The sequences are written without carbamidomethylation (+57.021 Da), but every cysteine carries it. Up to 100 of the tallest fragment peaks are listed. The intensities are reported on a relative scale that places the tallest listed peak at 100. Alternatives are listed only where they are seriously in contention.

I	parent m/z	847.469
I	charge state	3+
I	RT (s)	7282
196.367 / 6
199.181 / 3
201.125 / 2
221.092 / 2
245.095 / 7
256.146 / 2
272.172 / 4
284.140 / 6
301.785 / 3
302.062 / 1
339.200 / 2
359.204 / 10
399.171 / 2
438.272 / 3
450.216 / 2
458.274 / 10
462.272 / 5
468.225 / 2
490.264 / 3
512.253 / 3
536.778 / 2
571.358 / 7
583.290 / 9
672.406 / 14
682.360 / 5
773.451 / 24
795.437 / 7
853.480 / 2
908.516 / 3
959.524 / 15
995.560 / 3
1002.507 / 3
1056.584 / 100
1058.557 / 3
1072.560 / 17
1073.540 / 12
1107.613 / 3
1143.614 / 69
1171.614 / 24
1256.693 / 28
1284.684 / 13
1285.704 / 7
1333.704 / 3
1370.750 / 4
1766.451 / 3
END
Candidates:
  YGVGLPM(ox)PGLAVLISPWTTLVSPR, probability 0.99
Mods: oxidation on M7; Molecular formula: C119H190N28O31S; Calculated monoisotopic mass: 2539.3873 Da; Intensity explained: 84%; Cleavages seen: 14 of 23; Source protein: Alpha/beta hydrolase fold-3 domain-containing protein (SMACR_02165, A0A8S8ZR54); Measured neutral mass: 2539.385 Da; Order not fixed by the main ion series: Y1-G2, V3-L5, P6-A11, P23-R24
Fragment ions:
- y2, 272.172
- y3, 359.204
- y4, 458.274
- y5, 571.358
- y6, 672.406
- y7, 773.451
- y8, 959.524
- y9, 1056.584
- y10, 1143.614
- y11, 1256.693
- b2, 221.092
- b5, 490.264
- b11, 1072.560
- b12, 1171.614
- b13, 1284.684
- b12-64, 1107.613
- a5, 462.272
- internal IS, 201.125
- internal PM(ox), 245.095
- internal PW-28, 256.146
- internal PW, 284.140
- internal PGLA, 339.200
- internal PM(ox)PG, 399.171
- internal PGLAV, 438.272
- internal PM(ox)PGL, 512.253
- internal PM(ox)PGLA, 583.290

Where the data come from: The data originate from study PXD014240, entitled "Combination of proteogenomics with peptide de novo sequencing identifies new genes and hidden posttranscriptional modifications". Sample from Sordaria macrospora. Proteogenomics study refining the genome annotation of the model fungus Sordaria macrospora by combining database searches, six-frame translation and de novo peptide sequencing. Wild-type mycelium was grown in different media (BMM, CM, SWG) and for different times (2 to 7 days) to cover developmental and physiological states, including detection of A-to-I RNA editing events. Sample conditions: strain: R19027 (wild type); genotype: wild type; genome: PRJNA391581; material: mycelium; time: 7 days; medium: BMM liquid medium; method: trypsin digestion, pH 8. The protein sample was treated with trypsin for digestion.